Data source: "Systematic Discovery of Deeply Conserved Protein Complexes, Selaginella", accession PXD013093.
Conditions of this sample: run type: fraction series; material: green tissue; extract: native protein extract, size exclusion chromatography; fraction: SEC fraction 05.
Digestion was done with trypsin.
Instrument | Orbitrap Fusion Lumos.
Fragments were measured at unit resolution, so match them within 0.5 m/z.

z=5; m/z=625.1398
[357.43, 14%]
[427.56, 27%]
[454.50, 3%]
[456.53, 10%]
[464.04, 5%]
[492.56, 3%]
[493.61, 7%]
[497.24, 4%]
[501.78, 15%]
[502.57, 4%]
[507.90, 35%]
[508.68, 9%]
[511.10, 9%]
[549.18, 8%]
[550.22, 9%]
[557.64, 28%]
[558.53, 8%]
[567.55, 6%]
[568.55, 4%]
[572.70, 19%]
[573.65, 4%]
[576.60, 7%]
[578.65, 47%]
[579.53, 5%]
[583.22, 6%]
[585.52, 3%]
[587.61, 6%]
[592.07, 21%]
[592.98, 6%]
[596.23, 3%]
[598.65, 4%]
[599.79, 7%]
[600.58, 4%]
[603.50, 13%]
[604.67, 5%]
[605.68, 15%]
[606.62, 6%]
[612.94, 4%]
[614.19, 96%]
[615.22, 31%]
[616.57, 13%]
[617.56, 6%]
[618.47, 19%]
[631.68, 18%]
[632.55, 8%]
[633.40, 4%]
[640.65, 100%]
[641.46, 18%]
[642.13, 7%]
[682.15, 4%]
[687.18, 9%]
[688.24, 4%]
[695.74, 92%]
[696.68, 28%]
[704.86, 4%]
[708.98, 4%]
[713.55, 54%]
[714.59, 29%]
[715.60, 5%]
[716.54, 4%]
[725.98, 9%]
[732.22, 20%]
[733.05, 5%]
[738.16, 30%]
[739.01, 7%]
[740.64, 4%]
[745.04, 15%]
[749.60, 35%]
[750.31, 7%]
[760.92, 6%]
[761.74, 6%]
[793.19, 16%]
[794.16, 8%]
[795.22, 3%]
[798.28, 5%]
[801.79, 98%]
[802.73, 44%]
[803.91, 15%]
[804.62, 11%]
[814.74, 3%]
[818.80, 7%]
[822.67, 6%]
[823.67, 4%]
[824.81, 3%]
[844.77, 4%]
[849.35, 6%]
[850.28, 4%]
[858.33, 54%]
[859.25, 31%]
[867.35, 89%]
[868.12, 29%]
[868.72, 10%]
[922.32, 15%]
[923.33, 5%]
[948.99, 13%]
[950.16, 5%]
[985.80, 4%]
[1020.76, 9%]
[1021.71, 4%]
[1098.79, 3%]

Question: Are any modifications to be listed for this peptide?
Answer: No, none to report.

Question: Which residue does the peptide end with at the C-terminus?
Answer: K, that is, lysine.

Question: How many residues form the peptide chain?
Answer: Peptide length = 28 residues.

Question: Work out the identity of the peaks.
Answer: y5 at 616.57; y6 at 713.55; y6^2 at 357.43; y8^2 at 456.53; y11^2 at 592.07; y12^2 at 640.65; y14^3 at 507.90; y16^2 at 867.35; y16^3 at 578.65; y17^2 at 948.99; b10^2 at 557.64; b11^2 at 614.19; b12^2 at 695.74; b14^2 at 801.79; b15^2 at 858.33; b16^2 at 922.32; b20^3 at 738.16; y5 isotope at 617.56; y6 isotope at 714.59

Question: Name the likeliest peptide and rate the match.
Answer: KPSRPSSPYILYPDLKPPSSPTPSRPEK
Probability: 99%

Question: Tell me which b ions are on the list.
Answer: b10, b11, b12, b14, b15, b16 and b20.

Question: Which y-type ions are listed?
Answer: y5, y6, y8, y11, y12, y14, y16 and y17.